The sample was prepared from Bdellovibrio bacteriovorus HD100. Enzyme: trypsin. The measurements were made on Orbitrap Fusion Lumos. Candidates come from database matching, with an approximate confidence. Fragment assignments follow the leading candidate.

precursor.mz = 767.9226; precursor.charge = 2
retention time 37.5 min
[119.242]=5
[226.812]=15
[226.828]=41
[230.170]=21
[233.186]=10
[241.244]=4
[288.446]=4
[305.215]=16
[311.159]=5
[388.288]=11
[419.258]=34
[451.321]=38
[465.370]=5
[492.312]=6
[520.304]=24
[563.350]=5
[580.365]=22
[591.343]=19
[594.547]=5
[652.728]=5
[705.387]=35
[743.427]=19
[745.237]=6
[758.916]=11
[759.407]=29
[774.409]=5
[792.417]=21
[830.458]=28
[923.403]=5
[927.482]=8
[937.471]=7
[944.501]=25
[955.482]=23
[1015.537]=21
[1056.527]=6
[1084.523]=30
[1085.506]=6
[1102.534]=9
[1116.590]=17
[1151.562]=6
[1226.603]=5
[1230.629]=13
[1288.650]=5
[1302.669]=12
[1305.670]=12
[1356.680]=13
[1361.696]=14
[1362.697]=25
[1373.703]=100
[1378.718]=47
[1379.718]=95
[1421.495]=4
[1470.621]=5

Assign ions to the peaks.
305.215 (cleaved tag), 419.258 (b1), 451.321 (y1), 492.312 (a2), 520.304 (b2), 563.350 (a3), 580.365 (y2), 591.343 (b3), 705.387 (b4), 743.427 (y3), 758.916 (prec-18^2), 759.407 (prec-17^2), 774.409 (b5-18), 792.417 (b5), 830.458 (y4), 927.482 (y5-17), 937.471 (b6-18), 944.501 (y5), 955.482 (b6), 1015.537 (y6), 1056.527 (a7), 1084.523 (b7), 1116.590 (y7)

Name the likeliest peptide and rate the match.
(tmtpro)-NTANSYEK(tmtpro)
Conf.: 0.99
Other candidates: none close

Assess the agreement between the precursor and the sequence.
With a calculated m/z of 767.9215, the error comes to +1.5 ppm.

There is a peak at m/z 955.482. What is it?
You are looking at b6 at m/z 955.482, which corresponds to the first 6 residues (NTANSY), charge 1+.

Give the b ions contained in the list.
b1, b2, b3, b4, b5, b6 and b7.